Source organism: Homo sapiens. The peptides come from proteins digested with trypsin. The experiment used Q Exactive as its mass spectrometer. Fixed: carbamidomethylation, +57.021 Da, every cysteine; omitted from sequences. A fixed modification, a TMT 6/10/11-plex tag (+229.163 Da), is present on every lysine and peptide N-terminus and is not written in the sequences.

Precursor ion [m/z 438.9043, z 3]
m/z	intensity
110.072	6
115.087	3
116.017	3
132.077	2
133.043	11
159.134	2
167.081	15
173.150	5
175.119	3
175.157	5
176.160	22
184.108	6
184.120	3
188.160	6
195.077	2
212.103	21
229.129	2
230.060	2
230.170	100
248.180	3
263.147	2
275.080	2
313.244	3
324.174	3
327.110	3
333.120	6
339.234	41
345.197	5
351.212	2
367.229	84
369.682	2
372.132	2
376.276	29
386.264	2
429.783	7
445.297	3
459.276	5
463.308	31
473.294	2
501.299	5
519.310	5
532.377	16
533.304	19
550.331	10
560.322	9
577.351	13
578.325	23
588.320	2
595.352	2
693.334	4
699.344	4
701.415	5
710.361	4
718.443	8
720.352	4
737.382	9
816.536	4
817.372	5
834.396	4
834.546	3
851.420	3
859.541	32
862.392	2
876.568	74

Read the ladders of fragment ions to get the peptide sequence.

The precursor, m/z 438.9043 with charge state 3+, has neutral mass 1313.691 Da.

We read the y series from the C-terminus, starting from water plus a proton (19.018):
y1 376.276: +357.258 = K(+229.16)
y2 463.308: +87.032 = S
y3 577.351: +114.043 = N
y4 737.382: +160.031 = C(+57.02)
y5 851.420: +114.038 = N
What remains between the final y ion and the whole peptide (MH+)? 463.28 = a gap, perhaps A + Y, or F + S, or H + P, after taking off the terminal +229.16

b series, read from the N-terminus, beginning at a proton (1.007):
b1 367.229: +366.222 = H with the terminal +229.16
b3 578.325: +211.096 = a gap, perhaps N + P

From b 367.229, y 851.420 and the neutral mass: 97.06 = P

Assigned peptide HPNCNSK, theoretical mass 1313.692 Da.

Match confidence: 99%
Fragment annotation: H immonium 110.072; C(cam) immonium 133.043; b1 2+ 184.120; intact tag 230.170; a1 339.234; b1 367.229; b4 2+ 369.682; internal-PNC 372.132; y1 376.276; y2-H2O 445.297; y2 463.308; a3 550.331; y3 577.351; b3 578.325; b4-H2O 720.352; y4 737.382; y5 851.420